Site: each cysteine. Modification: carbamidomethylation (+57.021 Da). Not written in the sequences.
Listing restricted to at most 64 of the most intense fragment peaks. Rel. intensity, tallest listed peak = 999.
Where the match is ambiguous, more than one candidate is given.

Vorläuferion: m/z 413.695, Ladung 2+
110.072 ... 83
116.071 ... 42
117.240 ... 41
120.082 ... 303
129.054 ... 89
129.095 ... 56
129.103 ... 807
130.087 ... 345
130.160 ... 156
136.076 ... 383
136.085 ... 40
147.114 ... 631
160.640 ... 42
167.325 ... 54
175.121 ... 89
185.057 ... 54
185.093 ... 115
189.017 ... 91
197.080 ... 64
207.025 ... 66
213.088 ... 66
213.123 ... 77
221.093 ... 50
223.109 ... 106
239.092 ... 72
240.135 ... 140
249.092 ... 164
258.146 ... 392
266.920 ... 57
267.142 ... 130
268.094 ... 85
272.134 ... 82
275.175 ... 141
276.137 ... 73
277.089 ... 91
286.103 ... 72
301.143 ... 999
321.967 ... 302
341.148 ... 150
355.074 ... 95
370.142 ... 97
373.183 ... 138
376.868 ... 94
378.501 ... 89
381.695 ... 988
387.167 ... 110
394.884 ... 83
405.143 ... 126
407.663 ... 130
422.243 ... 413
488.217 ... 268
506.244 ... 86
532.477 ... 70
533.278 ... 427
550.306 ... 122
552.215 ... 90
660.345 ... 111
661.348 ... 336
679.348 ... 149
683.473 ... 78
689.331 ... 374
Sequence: M(ox)EQFQK, probability 0.99
PTMs: oxidation on M1; Chemical formula: C35H55N9O12S; Calculated mass: 825.3691 Da; Bond coverage: 5 of 5; From protein: Hsp90 co-chaperone Cdc37 (CDC37, Q16543); Location: 40-45; Measured neutral mass: 825.375 Da
Annotation: 147.114 y1, 275.175 y2, 422.243 y3, 550.306 y4, 679.348 y5, 277.089 b2, 405.143 b3, 552.215 b4, 129.103 y1-H2O, 130.087 y1-NH3, 258.146 y2-NH3, 533.278 y4-NH3, 267.142 y4-NH3^2, 661.348 y5-H2O, 213.088 b2-CH4SO, 341.148 b3-CH4SO, 488.217 b4-CH4SO, 249.092 a2, 381.695 prec-CH4SO^2, 120.082 Imm-F

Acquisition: Biological source: Homo sapiens. The digest was prepared with trypsin. The fragments were produced by HCD.